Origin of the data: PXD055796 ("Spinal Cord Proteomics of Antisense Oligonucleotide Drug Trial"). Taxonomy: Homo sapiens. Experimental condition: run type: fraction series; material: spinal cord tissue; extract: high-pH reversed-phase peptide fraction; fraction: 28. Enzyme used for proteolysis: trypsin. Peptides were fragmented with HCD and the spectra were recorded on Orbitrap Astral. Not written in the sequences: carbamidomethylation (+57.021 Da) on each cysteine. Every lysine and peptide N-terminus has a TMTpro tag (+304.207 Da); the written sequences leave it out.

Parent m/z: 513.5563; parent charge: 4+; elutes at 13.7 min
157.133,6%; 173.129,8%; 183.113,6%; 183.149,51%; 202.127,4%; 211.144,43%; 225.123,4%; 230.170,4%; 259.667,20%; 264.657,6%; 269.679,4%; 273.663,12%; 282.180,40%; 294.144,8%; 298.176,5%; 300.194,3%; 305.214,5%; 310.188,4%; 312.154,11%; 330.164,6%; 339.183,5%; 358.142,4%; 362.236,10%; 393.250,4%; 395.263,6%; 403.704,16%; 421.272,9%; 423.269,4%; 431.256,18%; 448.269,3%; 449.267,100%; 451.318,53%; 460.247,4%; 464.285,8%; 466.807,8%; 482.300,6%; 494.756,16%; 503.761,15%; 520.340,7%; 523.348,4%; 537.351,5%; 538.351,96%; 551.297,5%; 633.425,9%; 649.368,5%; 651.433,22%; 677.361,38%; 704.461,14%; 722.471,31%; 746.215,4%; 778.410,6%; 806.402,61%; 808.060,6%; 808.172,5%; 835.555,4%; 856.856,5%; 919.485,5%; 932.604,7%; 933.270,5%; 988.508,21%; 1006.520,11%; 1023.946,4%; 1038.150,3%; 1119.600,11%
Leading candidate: GSPMEISLPIALSK
Probability correct: 0.99
PTMs: only the fixed ones | Formula: C80[13C]14H161N17[15N]4O26S | Explained intensity: 78% | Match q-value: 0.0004 | From protein: Leukotriene A-4 hydrolase (LTA4H, P09960) | Residues: 84-97 | Organism: Homo sapiens | Order not shown by the fragments: P3-M4
Interpreted peaks: 451.318: y1, 538.351: y2, 269.679: y2^2, 651.433: y3, 722.471: y4, 835.555: y5, 932.604: y6, 466.807: y6^2, 523.348: y7^2, 362.236: b1, 449.267: b2, 677.361: b4, 806.402: b5, 919.485: b6, 1006.520: b7, 1119.600: b8, 520.340: y2-H2O, 633.425: y3-H2O, 704.461: y4-H2O, 431.256: b2-H2O, 988.508: b7-H2O, 421.272: a2, 649.368: a4, 778.410: a5, 183.149: int. LP-CO, 211.144: int. LP, 282.180: int. PIA, 298.176: int. SLP, 312.154: int. EIS-H2O, 330.164: int. EIS, 358.142: int. PME, 395.263: int. LPIA, 482.300: int. PIALS, 305.214: intact tag